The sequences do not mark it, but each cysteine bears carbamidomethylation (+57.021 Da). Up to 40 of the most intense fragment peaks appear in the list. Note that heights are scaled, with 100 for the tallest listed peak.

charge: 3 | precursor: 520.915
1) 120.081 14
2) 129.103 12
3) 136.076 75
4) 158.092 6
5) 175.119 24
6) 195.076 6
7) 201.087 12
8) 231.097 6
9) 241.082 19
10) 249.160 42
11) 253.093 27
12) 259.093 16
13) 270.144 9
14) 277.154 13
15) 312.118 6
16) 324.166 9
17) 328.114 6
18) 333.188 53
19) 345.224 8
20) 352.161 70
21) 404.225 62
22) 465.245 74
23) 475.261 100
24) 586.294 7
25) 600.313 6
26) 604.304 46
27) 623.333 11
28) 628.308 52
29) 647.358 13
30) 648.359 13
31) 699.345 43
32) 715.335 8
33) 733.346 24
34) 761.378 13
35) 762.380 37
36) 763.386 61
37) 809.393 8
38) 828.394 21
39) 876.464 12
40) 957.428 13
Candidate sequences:
1. (fo)-SHVIYAEEEAAGTR: possible, 45%
2. S(fo)HVIYAEEEAAGTR: possible, 40%
The peaks do not settle the modification site.
Explained peaks for the leading candidate: 475.261 [y5], 136.076 [imm Y], 465.245 [b4], 352.161 [b3], 404.225 [y4], 333.188 [y3], 628.308 [b5], 604.304 [y6], 699.345 [b6], 249.160 [internal-IY-CO], 253.093 [b2], 733.346 [y7], 175.119 [y1], 828.394 [b7], 241.082 [internal-EE-H2O], 259.093 [internal-EE], 957.428 [b8], 277.154 [internal-IY], 201.087 [internal-AE], 324.166 [a3], 715.335 [y7-H2O], 586.294 [y6-H2O], 600.313 [a5], 158.092 [y1-NH3], 231.097 [internal-EE-CO]

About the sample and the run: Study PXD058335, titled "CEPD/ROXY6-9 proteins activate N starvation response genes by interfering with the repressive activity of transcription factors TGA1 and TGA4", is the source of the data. This one is from Arabidopsis thaliana. Sample conditions: strain: Col-0; material: root; treatment: biotin 150 µM, 1 h; extract: streptavidin pull-down of biotinylated proteins. Digest: trypsin. Spectrometer: Q Exactive HF. Fragment m/z values are singly charged equivalents where a charge could be assigned, and as recorded otherwise.